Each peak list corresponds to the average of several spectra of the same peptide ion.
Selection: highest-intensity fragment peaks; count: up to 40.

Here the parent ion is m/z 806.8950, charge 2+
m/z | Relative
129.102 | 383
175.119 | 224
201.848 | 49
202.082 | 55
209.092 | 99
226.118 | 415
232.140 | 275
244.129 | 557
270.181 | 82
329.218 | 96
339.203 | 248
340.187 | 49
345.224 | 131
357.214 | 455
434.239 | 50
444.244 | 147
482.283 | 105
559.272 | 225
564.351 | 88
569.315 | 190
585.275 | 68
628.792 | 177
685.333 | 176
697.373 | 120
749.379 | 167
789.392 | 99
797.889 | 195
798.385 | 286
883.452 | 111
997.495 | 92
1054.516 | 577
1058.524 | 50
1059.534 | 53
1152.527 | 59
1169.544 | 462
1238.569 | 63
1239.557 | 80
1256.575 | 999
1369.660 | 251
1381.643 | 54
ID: DKISN[Deamidated]GNWQSHIGR
Match confidence: 99%
PTMs: deamidation on N5 | Calculated monoisotopic mass: 1611.7754 Da | Matched intensity: 88% | Source protein: Bifunctional protein PutA (putA, P09546) | Protein positions: 187-200 | Organism: Escherichia coli | Order taken from the database: none
What each peak is:
  175.119 y1
  226.118 b2-H2O
  232.140 y2
  244.129 b2
  329.218 a3
  339.203 b3-H2O
  340.187 b3-NH3
  345.224 y3
  357.214 b3
  444.244 b4
  482.283 y4
  559.272 b5
  569.315 y5
  585.275 y10++
  628.792 y11++
  685.333 y12++
  697.373 y6
  749.379 y13++
  797.889 prec-H2O++
  798.385 prec-NH3++
  883.452 y7
  997.495 y8
  1054.516 y9
  1152.527 y10-NH3
  1169.544 y10
  1238.569 y11-H2O
  1239.557 y11-NH3
  1256.575 y11
  1369.660 y12
  1381.643 b12

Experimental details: Derived from Escherichia coli. These are HCD spectra.